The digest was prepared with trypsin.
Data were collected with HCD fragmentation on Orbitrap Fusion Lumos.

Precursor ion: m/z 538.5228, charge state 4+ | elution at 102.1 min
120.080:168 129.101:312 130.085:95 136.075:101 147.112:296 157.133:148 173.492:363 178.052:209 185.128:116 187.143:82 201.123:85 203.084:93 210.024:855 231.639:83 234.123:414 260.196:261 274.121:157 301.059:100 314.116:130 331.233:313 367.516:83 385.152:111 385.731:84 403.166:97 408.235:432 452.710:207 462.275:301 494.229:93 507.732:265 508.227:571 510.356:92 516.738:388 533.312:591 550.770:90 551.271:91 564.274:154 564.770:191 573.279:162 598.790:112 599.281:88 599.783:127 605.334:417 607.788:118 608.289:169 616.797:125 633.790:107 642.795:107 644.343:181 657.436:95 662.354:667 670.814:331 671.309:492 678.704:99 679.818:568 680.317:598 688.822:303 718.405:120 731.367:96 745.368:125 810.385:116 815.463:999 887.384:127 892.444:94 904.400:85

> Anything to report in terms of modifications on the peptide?
Yes. What should be reported: carbamidomethylation on C2.

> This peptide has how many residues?
A total of 19 residues.

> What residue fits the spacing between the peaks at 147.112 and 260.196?
Taking the difference yields 113.084, in agreement with leucine or isoleucine (L/I), residue mass 113.084.

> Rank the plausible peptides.
QC(+57.02)LHEVHQISSGLEAMALK
Confidence: very strong, 99%

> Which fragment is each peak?
129.101: y1-H2O; 130.085: y1-NH3; 147.112: y1; 157.133: int AL-CO; 185.128: int AL; 201.123: int IS; 203.084: int AM; 231.639: y4^2; 260.196: y2; 274.121: int C(+57.02)L; 331.233: y3; 385.152: b3-NH3; 403.166: int EAMA; 452.710: b7^2; 462.275: y4; 507.732: b8-H2O^2; 508.227: b8-NH3^2; 516.738: b8^2; 533.312: y5; 564.274: b9-H2O^2; 564.770: b9-NH3^2; 573.279: b9^2; 607.788: b10-H2O^2; 608.289: b10-NH3^2; 616.797: b10^2; 644.343: y6-H2O; 662.354: y6; 679.818: b12-H2O^2; 680.317: b12-NH3^2; 688.822: b12^2; 745.368: b13^2; 887.384: b7-NH3; 904.400: b7

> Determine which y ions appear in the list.
y1, y2, y3, y4, y5 and y6.

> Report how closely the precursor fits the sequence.
Theoretical m/z = 538.5226, thus error = +0.4 ppm.